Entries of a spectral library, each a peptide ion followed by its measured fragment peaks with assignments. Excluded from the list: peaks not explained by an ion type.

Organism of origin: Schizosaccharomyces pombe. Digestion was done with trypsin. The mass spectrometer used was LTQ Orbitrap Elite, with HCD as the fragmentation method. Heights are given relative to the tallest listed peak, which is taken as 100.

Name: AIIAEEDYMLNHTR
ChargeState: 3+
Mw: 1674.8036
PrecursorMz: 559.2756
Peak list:
* 136.08 3 Y immonium
* 157.13 100 a2
* 173.09 4 int. AE-CO
* 175.12 4 y1
* 185.13 63 b2
* 201.09 9 int. AE
* 276.17 7 y2
* 298.21 11 b3
* 314.17 5 int. IAE
* 330.13 2 int. AEE
* 356.11 2 int. EED-H2O
* 374.12 2 int. EED
* 413.23 8 y3
* 443.21 2 int. IAEE
* 445.16 5 int. AEED
* 467.73 6 y7 2+
* 497.90 6 y12 3+
* 525.24 6 y8 2+
* 527.27 16 y4
* 580.76 3 y9-H2O 2+
* 589.77 14 y9 2+
* 640.35 16 y5
* 645.28 12 y10-H2O 2+
* 654.29 36 y10 2+
* 680.80 7 y11-H2O 2+
* 681.30 8 y11-NH3 2+
* 689.81 90 y11 2+
* 737.34 6 y12-H2O 2+
* 737.84 7 y12-NH3 2+
* 746.35 75 y12 2+
* 771.39 16 y6
* 934.46 12 y7
* 1049.48 10 y8
* 1178.52 10 y9
* 1307.57 6 y10
* 1378.61 3 y11
//
Probability: 99%

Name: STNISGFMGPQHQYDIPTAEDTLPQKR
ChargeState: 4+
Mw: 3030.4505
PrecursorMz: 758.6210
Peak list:
* 161.09 12 a2
* 171.08 6 b2-H2O
* 189.09 18 b2
* 200.14 22 int. NI-CO
* 228.13 9 int. NI
* 275.14 6 a3
* 285.12 15 b3-H2O
* 303.13 39 b3
* 388.22 18 a4
* 416.21 17 b4
* 503.24 7 b5
* 528.33 19 y4
* 628.34 42 y11 2+
* 684.88 8 y12 2+
* 732.03 16 y19 3+
* 754.12 9 prec-H2O 4+
* 754.37 16 prec-NH3 4+
* 754.61 16 prec-NH3 4+ isotope
* 775.71 16 y20 3+
* 824.74 8 y21 3+
* 843.75 34 y22 3+
* 857.48 6 y7
* 872.76 100 y23 3+
* 910.45 12 y24 3+
* 910.78 25 y24 3+ isotope
* 948.46 13 y25 3+
* 948.80 25 y25 3+ isotope
* 986.53 9 y8
* 1255.67 17 y11
//
Probability: 99%

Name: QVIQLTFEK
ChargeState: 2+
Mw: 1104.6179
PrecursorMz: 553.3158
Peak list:
* 129.10 2 y1-H2O
* 147.11 5 y1
* 200.14 22 a2
* 210.12 6 b2-H2O
* 211.11 3 b2-NH3
* 228.13 11 b2
* 242.15 6 int. IQ
* 249.12 5 int. TF
* 276.15 5 y2
* 323.21 2 b3-H2O
* 324.19 5 b3-NH3
* 341.22 3 b3
* 374.21 3 y6-H2O 2+
* 423.22 7 y3
* 439.75 6 y7 2+
* 452.25 5 b4-NH3
* 524.27 14 y4
* 544.31 100 prec-H2O 2+
* 565.33 3 b5-NH3
* 637.35 21 y5
* 747.40 4 y6-H2O
* 748.39 12 y6-NH3
* 765.41 29 y6
* 878.50 40 y7
* 941.51 4 b8-H2O
* 977.57 4 y8
//
Probability: 99%